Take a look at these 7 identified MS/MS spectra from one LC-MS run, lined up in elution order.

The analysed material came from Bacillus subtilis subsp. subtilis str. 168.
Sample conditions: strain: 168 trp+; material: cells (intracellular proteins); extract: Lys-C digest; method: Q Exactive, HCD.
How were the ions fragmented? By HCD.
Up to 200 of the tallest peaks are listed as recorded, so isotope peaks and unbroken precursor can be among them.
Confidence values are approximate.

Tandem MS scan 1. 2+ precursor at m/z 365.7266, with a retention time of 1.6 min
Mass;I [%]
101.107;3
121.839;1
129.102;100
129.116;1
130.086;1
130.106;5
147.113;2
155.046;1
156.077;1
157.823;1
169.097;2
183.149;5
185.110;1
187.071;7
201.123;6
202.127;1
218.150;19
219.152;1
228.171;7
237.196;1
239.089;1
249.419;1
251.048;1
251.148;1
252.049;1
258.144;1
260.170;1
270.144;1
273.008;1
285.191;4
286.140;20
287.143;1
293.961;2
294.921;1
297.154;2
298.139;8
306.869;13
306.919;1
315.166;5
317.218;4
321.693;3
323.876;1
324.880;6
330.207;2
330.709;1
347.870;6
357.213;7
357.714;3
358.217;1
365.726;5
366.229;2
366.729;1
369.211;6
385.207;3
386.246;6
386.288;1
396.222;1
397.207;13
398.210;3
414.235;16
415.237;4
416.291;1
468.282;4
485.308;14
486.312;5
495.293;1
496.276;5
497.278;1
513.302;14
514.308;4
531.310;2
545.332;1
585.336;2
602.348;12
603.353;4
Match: KIGDVAK, 90%
Mods: none
Elemental formula: C32H59N9O10
Bond coverage: 4 of 6
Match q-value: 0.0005
Protein match: Swarming motility protein SwrC (swrC, O31501)
Position in protein: 809-815
Annotation:
mz,ion
129.102,y1-H2O
286.140,int(IGD)
218.150,y2
414.235,b4
485.308,a5
513.302,b5
397.207,b4-NH3
602.348,y6
357.213,p-NH3++
201.123,y2-NH3
496.276,b5-NH3
130.106,y1-H2O isotope
365.726,p++
486.312,a5 isotope
514.308,b5 isotope
603.353,y6 isotope
415.237,b4 isotope
317.218,y3
385.207,int(IGDV)
357.714,p-NH3++ isotope
398.210,b4-NH3 isotope
101.107,a1
366.229,p++ isotope
147.113,y1
287.143,int(IGD) isotope
396.222,b4-H2O
366.729,p++ 2nd isotope
495.293,b5-H2O
202.127,y2-NH3 isotope
358.217,p-NH3++ 2nd isotope
130.086,y1-NH3
497.278,b5-NH3 isotope
219.152,y2 isotope

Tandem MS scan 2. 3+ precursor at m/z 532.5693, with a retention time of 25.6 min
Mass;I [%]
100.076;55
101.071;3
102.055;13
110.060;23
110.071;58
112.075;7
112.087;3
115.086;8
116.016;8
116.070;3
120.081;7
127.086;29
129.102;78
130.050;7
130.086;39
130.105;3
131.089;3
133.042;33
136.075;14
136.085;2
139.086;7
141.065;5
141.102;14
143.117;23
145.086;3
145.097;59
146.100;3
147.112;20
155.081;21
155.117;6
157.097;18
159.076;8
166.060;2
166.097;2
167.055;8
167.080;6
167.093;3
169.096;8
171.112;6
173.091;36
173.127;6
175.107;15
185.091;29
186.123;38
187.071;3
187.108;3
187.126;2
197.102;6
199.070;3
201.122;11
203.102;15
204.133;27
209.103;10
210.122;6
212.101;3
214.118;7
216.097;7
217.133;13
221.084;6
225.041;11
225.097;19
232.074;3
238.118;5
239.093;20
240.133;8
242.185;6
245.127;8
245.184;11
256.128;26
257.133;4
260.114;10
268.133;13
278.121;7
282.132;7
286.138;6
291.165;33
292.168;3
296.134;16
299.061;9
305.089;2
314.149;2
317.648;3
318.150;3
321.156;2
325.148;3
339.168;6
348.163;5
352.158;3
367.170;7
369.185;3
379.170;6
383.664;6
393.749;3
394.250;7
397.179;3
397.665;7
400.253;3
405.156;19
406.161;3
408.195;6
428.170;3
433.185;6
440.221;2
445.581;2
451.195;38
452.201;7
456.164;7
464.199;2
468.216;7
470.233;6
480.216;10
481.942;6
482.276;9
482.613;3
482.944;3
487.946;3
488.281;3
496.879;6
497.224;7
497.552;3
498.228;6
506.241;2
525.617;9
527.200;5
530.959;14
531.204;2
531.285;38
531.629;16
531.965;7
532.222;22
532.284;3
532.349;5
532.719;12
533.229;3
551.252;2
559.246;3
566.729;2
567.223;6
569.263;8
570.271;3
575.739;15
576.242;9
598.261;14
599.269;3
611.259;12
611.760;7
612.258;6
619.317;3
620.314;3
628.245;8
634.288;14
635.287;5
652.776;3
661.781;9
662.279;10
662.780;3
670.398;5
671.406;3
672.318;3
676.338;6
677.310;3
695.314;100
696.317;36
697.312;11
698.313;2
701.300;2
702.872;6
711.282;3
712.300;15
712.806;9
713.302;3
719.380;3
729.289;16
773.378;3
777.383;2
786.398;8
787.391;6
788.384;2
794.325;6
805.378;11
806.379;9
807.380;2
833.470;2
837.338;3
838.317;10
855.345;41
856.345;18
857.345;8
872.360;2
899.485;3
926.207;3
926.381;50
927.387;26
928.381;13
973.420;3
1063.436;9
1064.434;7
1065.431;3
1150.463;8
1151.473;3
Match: ATTTASHAC(+57.02)PFC(+57.02)SGK, 99%
Mods: carbamidomethylation on C9 and carbamidomethylation on C12
Elemental formula: C65H102N20O23S2
Bond coverage: 13 of 14
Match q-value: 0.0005
Protein match: Uncharacterized protein YuiA (yuiA, O32110)
Position in protein: 4-18
Annotation:
mz,ion
695.314,y6
129.102,y1-H2O
145.097,a2
110.071,Imm-H
926.381,y8
855.345,y7
130.086,y1-NH3
451.195,y4
186.123,y2-H2O
696.317,y6 isotope
173.091,b2
291.165,y3
133.042,Imm-C(cam)
185.091,int(TT-H2O)
204.133,y2
256.128,b3-H2O
927.387,y8 isotope
155.081,b2-H2O
147.112,y1
405.156,int(C(+57.02)PF)
225.097,int(SH)
856.345,y7 isotope
296.134,int(ASH)
175.107,int(TT-CO)
712.300,y13++
575.739,y10++
203.102,int(TT)
598.261,y5
217.133,int(PF-CO)
611.259,y11++
838.317,y7-NH3
209.103,int(HA)
662.279,y12++ isotope
661.781,y12++
1063.436,y9
712.806,y13++ isotope
576.242,y10++ isotope
245.127,int(PF)
159.076,int(AS)
857.345,y7 2nd isotope
1150.463,y10
611.760,y11++ isotope
278.121,int(ASH-H2O)
120.081,Imm-F
367.170,int(ASHA)
1064.434,y9 isotope
456.164,int(SHAC(+57.02))
452.201,y4 isotope
433.185,y4-H2O
567.223,y10-NH3++
612.258,y11++ 2nd isotope
197.102,int(SH-CO)
141.065,int(AS-H2O)
348.163,y6++
257.133,b3-H2O isotope
677.310,y6-H2O
146.100,a2 isotope
131.089,y1-NH3 isotope
652.776,y12-H2O++
837.338,y7-H2O
397.179,int(TASH)
599.269,y5 isotope
130.105,y1-H2O isotope
662.780,y12++ 2nd isotope
1151.473,y10 isotope
713.302,y13++ 2nd isotope
292.168,y3 isotope
187.108,y2-NH3
232.074,int(AC(+57.02))
406.161,int(C(+57.02)PF) isotope
1065.431,y9 2nd isotope
566.729,y10-H2O++
305.089,int(C(+57.02)SG)
187.126,y2-H2O isotope

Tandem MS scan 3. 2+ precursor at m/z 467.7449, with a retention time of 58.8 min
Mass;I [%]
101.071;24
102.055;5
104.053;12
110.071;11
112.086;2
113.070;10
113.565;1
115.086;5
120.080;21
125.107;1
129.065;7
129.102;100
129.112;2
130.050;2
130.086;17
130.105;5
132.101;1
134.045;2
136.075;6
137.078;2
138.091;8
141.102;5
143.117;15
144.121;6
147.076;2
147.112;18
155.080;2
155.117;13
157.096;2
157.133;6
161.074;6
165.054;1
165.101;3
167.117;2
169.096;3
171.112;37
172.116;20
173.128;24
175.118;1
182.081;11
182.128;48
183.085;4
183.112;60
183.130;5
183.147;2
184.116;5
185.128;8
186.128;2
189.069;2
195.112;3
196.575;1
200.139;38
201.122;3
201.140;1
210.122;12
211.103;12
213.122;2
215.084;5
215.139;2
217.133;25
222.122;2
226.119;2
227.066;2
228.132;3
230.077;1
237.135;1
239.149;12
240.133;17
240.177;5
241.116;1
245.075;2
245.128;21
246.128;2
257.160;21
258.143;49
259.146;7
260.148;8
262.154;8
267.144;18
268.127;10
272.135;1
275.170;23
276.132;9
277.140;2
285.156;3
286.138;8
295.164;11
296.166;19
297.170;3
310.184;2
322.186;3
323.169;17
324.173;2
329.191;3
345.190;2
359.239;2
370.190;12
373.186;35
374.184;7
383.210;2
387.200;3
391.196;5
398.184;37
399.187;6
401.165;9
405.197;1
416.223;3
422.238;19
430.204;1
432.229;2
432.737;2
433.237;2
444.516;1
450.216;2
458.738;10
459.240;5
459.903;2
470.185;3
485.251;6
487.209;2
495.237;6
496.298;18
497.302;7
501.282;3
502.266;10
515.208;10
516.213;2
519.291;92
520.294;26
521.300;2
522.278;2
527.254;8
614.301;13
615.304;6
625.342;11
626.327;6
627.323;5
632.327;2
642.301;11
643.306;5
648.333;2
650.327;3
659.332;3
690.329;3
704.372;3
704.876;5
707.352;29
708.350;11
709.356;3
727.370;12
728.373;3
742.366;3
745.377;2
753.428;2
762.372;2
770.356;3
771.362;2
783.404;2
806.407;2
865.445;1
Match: QVGMPFQK, 99%
Mods: none
Elemental formula: C42H67N11O11S
Bond coverage: 6 of 7
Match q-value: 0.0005
Protein match: Large ribosomal subunit protein uL5 (rplE, P12877)
Position in protein: 172-179
Annotation:
mz,ion
129.102,y1-H2O
519.291,y4
258.143,y2-NH3
200.139,a2
398.184,b4-H2O
373.186,int(PFQ)
707.352,y6
520.294,y4 isotope
101.071,a1
275.170,y2
120.080,Imm-F
257.160,a3
422.238,y3
147.112,y1
267.144,b3-H2O
130.086,y1-NH3
104.053,Imm-M
210.122,b2-H2O
642.301,b6-H2O
708.350,y6 isotope
268.127,b3-NH3
502.266,y4-NH3
458.738,p-H2O++
260.148,y4++
259.146,y2-NH3 isotope
399.187,b4-H2O isotope
495.237,b5-H2O
643.306,b6-H2O isotope
459.240,p-H2O++ isotope
709.356,y6 2nd isotope
285.156,b3
690.329,y6-NH3
501.282,y4-H2O
650.327,y5
228.132,b2
770.356,b7-H2O
771.362,b7-H2O isotope
521.300,y4 2nd isotope
201.140,a2 isotope

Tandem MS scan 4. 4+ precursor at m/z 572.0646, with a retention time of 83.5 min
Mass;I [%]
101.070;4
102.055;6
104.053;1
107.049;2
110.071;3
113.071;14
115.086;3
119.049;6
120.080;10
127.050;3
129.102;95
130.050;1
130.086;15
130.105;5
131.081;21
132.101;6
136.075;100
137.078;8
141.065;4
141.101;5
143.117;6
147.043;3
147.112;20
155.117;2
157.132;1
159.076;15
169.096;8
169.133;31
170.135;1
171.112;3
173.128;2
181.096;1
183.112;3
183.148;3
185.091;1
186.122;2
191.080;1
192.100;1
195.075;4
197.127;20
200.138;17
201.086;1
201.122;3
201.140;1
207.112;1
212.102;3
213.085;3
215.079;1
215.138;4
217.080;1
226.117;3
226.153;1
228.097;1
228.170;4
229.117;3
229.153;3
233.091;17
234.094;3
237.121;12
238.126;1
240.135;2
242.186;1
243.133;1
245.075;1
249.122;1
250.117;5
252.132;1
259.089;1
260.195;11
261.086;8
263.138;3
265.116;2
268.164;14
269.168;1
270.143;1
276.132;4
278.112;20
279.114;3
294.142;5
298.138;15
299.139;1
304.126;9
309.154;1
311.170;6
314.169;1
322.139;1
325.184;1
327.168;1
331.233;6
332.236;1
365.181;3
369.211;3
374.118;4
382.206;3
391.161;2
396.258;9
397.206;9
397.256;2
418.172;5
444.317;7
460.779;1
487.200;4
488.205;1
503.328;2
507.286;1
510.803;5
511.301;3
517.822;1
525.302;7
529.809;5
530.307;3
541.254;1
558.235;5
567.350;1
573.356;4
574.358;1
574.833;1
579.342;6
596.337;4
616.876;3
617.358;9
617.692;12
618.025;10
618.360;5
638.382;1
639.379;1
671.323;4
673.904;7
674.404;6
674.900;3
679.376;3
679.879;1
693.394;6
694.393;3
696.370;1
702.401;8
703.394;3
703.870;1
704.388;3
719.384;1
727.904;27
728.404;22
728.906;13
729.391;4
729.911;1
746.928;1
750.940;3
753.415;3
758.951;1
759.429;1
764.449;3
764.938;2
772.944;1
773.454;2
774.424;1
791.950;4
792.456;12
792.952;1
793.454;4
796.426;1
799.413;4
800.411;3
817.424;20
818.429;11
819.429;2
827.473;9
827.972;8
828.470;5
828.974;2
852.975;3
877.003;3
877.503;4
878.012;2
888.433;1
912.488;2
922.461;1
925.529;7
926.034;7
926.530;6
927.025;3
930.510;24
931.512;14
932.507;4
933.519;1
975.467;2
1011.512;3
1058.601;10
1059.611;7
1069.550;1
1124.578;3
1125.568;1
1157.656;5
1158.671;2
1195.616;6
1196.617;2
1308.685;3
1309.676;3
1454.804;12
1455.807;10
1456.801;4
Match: GTYNPVAKPAEVKIDEELALK, 99%
Mods: none
Elemental formula: C103H169N25O33
Bond coverage: 17 of 20
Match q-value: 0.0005
Protein match: Small ribosomal subunit protein bS16 (rpsP, P21474)
Position in protein: 38-58
Annotation:
mz,ion
136.075,Imm-Y
129.102,y1-H2O
169.133,int(PV-CO)
727.904,y13++
930.510,y8
728.404,y13++ isotope
131.081,a2
278.112,int(YN)
147.112,y1
817.424,y7
197.127,int(PV)
200.138,int(AK)
130.086,y1-NH3
298.138,int(PAE)
159.076,b2
268.164,int(PVA)
931.512,y8 isotope
728.906,y13++ 2nd isotope
237.121,int(TY-CO)
617.692,y17+++ isotope
1454.804,y13
260.195,y2
818.429,y7 isotope
1455.807,y13 isotope
618.025,y17+++ 2nd isotope
1058.601,y9
397.206,int(PAEV)
827.473,y15++
617.358,y17+++
304.126,b3-H2O
396.258,int(PVAK)
702.401,y6
137.078,Imm-Y isotope
827.972,y15++ isotope
169.096,int(PA)
1059.611,y9 isotope
444.317,y4
926.034,y17++ isotope
925.529,y17++
525.302,int(PAEVK)
143.117,int(VA-CO)
331.233,y3
102.055,Imm-E
926.530,y17++ 2nd isotope
311.170,int(NPV)
579.342,y10++
130.105,y1-H2O isotope
418.172,b4-H2O
828.470,y15++ 2nd isotope
294.142,a3
618.360,y17+++ 3rd isotope
141.101,int(PA-CO)
250.117,int(YN-CO)
529.809,y9++
791.950,y14++
228.170,int(VK)
932.507,y8 2nd isotope
374.118,int(DEE)
1456.801,y13 2nd isotope
141.065,b2-H2O
487.200,int(IDEE)
877.503,y16++ isotope
799.413,y7-H2O
215.138,int(EL-CO)
679.376,y12++
171.112,int(VA)
800.411,y7-H2O isotope
201.122,int(EV-CO)
877.003,y16++
229.117,int(EV)
382.206,int(NPVA)
530.307,y9++ isotope
927.025,y17++ 3rd isotope
212.102,int(NP)
279.114,int(YN) isotope
878.012,y16++ 2nd isotope
819.429,y7 2nd isotope
912.488,y8-H2O
828.974,y15++ 3rd isotope
265.116,int(TY)
217.080,int(DE-CO)
322.139,b3
638.382,int(PAEVKI)
226.153,int(KP)
259.089,int(EE)
170.135,int(PV-CO) isotope
488.205,int(IDEE) isotope
243.133,int(EL)
719.384,y13-NH3++
242.186,y2-H2O
332.236,y3 isotope
245.075,int(DE)
314.169,int(ELA)
269.168,int(PVA) isotope
299.139,int(PAE) isotope
238.126,int(TY-CO) isotope
679.879,y12++ isotope
201.086,int(AE)
201.140,int(AK) isotope

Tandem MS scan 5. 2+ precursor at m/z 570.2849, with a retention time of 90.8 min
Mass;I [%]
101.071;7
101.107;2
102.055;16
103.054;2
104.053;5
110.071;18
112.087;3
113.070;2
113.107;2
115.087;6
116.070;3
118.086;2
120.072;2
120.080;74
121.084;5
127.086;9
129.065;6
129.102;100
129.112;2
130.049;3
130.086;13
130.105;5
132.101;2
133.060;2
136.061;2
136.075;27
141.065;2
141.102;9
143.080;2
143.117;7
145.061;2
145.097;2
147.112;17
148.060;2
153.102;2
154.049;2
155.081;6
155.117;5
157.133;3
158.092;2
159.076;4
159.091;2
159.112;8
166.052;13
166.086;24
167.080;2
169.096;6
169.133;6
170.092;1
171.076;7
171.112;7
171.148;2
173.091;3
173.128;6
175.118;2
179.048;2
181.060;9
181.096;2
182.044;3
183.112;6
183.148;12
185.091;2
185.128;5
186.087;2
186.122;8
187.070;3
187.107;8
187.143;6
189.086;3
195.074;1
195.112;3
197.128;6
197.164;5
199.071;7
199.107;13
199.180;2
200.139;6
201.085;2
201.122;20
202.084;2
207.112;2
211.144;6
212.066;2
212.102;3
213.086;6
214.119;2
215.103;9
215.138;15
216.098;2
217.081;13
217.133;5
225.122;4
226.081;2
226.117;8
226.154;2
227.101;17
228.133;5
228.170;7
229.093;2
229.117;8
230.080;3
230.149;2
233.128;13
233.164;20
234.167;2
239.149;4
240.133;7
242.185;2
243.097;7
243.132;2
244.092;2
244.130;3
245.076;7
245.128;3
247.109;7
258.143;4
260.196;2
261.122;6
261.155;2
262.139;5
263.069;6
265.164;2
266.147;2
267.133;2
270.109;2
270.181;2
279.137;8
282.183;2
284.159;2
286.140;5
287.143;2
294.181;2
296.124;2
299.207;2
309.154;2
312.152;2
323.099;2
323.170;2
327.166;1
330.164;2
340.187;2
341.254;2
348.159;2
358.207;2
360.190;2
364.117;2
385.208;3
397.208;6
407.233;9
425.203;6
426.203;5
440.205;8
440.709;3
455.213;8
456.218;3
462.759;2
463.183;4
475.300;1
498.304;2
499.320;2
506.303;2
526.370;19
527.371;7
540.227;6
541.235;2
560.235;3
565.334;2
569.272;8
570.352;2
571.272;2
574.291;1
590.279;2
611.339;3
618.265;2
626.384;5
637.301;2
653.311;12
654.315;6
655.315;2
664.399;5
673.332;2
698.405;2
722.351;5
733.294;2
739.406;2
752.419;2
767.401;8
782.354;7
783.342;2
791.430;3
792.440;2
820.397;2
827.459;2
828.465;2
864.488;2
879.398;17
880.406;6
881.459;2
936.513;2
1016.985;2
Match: IFPEIDYDK, 98%
Mods: none
Elemental formula: C54H78N10O17
Bond coverage: 7 of 8
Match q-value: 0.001
Protein match: Large ribosomal subunit protein uL5 (rplE, P12877)
Position in protein: 137-145
Annotation:
mz,ion
129.102,y1-H2O
120.080,Imm-F
136.075,Imm-Y
233.164,a2
147.112,y1
879.398,y7
102.055,Imm-E
130.086,y1-NH3
653.311,y5
455.213,int(PEID)
440.205,y7++
782.354,y6
540.227,y4
654.315,y5 isotope
880.406,y7 isotope
425.203,y3
121.084,Imm-F isotope
262.139,y2
440.709,y7++ isotope
244.130,y2-H2O
456.218,int(PEID) isotope
541.235,y4 isotope
340.187,int(PEI)
261.155,b2
655.315,y5 2nd isotope
101.107,Imm-K
358.207,b3
234.167,a2 isotope

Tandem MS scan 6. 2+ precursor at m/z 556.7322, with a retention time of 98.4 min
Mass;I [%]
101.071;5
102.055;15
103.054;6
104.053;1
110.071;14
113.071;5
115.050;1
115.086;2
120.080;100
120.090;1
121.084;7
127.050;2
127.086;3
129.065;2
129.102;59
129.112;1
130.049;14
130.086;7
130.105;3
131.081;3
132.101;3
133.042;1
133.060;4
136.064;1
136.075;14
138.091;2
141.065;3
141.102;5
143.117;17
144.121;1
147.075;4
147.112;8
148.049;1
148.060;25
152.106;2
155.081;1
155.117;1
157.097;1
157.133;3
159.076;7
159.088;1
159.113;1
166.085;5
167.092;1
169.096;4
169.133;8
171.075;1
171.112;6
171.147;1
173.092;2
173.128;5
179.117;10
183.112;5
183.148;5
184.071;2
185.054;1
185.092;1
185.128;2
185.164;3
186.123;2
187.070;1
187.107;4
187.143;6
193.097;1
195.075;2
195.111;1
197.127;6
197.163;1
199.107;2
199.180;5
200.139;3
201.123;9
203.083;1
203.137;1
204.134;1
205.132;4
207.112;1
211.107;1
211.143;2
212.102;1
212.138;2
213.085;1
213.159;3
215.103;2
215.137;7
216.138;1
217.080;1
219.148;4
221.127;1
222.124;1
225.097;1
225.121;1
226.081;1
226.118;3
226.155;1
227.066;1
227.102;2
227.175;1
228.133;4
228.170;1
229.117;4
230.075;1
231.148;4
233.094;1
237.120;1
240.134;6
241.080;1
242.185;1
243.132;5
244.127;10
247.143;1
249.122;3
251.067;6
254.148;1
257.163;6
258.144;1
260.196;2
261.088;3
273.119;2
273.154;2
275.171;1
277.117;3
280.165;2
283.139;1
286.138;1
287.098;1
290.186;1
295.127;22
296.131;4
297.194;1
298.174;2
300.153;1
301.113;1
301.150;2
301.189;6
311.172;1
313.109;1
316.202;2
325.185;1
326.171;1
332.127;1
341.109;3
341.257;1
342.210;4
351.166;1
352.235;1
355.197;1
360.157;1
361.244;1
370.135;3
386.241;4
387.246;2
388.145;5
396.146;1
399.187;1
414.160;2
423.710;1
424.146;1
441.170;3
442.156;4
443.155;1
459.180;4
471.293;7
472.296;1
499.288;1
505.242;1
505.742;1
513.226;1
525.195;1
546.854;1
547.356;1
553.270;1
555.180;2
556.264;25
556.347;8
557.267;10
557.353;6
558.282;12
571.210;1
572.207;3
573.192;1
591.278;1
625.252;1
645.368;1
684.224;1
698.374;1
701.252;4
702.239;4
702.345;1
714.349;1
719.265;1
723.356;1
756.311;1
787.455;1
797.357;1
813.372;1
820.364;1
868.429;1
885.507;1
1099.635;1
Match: TGNDAMEVFE, 99%
Mods: none
Elemental formula: C46H69N11O19S
Bond coverage: 7 of 9
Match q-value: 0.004
Protein match: Small ribosomal subunit protein uS7 (rpsG, P21469)
Position in protein: 54-63
Annotation:
mz,ion
120.080,Imm-F
148.060,y1
295.127,y2
102.055,Imm-E
130.049,y1-H2O
121.084,Imm-F isotope
159.076,b2
388.145,b4
442.156,b5-NH3
296.131,y2 isotope
459.180,b5
702.239,b7-NH3
701.252,b7-H2O
370.135,b4-H2O
131.081,a2
141.065,b2-H2O
572.207,b6-H2O
277.117,y2-H2O
441.170,b5-H2O
273.119,b3
573.192,b6-NH3
719.265,b7
104.053,Imm-M
287.098,int(GND)
301.113,int(NDA)
360.157,int(MEV)
443.155,b5-NH3 isotope
332.127,int(AME)

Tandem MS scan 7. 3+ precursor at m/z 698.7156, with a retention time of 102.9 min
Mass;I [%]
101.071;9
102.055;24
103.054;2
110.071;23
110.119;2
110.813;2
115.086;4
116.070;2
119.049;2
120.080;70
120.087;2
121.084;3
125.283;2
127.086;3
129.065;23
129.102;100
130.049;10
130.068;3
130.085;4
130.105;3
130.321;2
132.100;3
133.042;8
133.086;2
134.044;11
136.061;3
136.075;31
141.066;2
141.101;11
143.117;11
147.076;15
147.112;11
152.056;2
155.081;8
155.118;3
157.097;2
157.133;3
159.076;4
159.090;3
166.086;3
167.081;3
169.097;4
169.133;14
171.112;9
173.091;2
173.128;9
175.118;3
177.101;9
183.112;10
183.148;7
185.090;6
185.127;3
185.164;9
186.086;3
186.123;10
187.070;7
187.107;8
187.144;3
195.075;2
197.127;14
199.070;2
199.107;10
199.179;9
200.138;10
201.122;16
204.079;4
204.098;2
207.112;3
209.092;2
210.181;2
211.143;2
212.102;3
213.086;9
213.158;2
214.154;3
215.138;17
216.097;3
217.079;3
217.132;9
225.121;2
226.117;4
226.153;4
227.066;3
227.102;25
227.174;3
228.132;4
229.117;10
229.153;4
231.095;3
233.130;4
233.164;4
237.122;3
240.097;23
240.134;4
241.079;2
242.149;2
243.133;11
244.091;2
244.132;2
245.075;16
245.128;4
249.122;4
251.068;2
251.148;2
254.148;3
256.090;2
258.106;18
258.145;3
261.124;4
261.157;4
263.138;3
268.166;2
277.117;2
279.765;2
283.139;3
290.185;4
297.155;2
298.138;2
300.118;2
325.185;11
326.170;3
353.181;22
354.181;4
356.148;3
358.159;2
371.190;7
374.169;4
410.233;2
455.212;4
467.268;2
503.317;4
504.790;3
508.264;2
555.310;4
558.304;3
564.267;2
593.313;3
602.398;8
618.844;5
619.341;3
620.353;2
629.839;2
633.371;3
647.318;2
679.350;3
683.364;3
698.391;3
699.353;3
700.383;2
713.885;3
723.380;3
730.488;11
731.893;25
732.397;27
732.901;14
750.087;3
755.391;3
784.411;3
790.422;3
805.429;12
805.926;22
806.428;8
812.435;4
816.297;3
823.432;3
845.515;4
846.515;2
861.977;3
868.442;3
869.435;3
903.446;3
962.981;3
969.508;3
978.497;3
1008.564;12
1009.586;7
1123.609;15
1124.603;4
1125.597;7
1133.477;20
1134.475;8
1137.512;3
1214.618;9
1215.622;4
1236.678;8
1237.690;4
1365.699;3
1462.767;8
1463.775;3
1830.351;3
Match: EQLIFPEIDYDKVTKVR picked at isotope +1, 99%
Mods: none
Elemental formula: C96H153N23O29
Bond coverage: 13 of 16
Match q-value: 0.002
Protein match: Large ribosomal subunit protein uL5 (rplE, P12877)
Position in protein: 134-150
Annotation:
mz,ion
120.080,Imm-F
136.075,Imm-Y
732.397,y12++ isotope
731.893,y12++
102.055,a1
240.097,b2-H2O
353.181,b3-H2O
805.926,y13++ isotope
258.106,b2
1123.609,y9
732.901,y12++ 2nd isotope
805.429,y13++
1008.564,y8
730.488,y6
101.071,Imm-Q
1462.767,y12
1236.678,y10
806.428,y13++ 2nd isotope
602.398,y5
371.190,b3
618.844,y10++
1237.690,y10 isotope
455.212,int(PEID)
503.317,y4
1124.603,y9 isotope
845.515,y7
354.181,b3-H2O isotope
374.169,int(FPE)
175.118,y1
121.084,Imm-F isotope
723.380,y12-NH3++
619.341,y10++ isotope
504.790,y8++
1463.775,y12 isotope
683.364,y11++
861.977,y14++
358.159,int(EID)
241.079,b2-NH3
846.515,y7 isotope